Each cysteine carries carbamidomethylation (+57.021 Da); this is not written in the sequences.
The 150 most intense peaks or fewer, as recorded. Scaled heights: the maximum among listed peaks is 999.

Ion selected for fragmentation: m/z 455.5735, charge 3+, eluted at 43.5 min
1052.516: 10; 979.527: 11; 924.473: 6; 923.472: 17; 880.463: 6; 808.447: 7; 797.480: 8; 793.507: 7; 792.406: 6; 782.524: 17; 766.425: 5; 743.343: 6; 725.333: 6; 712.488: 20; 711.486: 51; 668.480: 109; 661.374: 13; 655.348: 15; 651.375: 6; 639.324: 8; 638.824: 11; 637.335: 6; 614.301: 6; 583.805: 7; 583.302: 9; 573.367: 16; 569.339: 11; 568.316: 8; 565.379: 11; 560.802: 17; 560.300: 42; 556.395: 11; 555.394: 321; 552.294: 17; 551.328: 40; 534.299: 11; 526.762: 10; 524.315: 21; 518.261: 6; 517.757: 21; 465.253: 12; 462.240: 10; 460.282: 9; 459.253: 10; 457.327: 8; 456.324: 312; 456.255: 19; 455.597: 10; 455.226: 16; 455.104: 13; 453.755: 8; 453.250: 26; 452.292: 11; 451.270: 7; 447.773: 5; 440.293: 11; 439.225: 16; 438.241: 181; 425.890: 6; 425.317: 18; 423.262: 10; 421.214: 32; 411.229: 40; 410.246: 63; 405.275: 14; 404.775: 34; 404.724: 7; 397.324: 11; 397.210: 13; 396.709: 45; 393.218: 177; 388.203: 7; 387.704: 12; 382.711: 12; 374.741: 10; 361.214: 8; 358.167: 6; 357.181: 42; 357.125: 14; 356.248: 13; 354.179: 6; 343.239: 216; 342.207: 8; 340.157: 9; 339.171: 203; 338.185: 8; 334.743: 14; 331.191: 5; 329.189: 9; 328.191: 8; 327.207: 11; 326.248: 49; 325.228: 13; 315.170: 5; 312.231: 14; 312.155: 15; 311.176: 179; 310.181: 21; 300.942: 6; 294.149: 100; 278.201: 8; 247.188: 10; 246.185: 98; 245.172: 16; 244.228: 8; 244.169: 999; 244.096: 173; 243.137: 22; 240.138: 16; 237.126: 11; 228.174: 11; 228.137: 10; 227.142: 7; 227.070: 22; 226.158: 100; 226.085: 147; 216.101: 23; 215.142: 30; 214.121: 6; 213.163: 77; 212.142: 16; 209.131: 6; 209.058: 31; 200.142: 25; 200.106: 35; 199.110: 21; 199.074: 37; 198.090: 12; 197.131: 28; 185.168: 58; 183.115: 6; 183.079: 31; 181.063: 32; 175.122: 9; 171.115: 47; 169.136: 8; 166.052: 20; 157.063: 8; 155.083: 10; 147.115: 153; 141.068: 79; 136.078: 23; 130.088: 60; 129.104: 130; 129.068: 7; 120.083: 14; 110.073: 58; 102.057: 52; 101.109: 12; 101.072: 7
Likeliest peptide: AQLEDFHTLYK - probable, 90%
Monoisotopic mass: 1363.6772 Da; Precursor mass error: +15.7 ppm; Matched intensity: 13%; Backbone bonds with an ion: 9 of 10; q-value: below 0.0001; Source protein: MarR family transcriptional regulator (CKN69_10090, A0A7Z8CZ27); Position in protein: 12-22; Order not shown by the fragments: A1-Q2
Annotation:
Imm-Q 101.072
Imm-K 101.109
Imm-E 102.057
Imm-H 110.073
Imm-F 120.083
y1-H2O 129.104
y1-NH3 130.088
Imm-Y 136.078
y1 147.115
b2-NH3 183.079
b2 200.106
y2 310.181
y5²⁺ 331.191
y6²⁺ 404.724
y3 423.262
y7²⁺ 462.240
y8-H2O²⁺ 517.757
y8-H2O²⁺+i 518.261
y4 524.315
y8²⁺ 526.762
y9²⁺ 583.302
y9²⁺+i 583.805
y10-NH3²⁺ 638.824
y10-NH3²⁺+i 639.324
y5 661.374
y6 808.447
y7 923.472
y7+i 924.473
y8 1052.516

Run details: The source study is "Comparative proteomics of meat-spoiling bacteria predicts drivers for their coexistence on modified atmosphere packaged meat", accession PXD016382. Conditions of this sample: material: bacterial cells; medium: meat simulation medium; time: exponential growth phase. For digestion, trypsin was used. Precursors were fragmented using HCD; instrument: Q Exactive HF-X.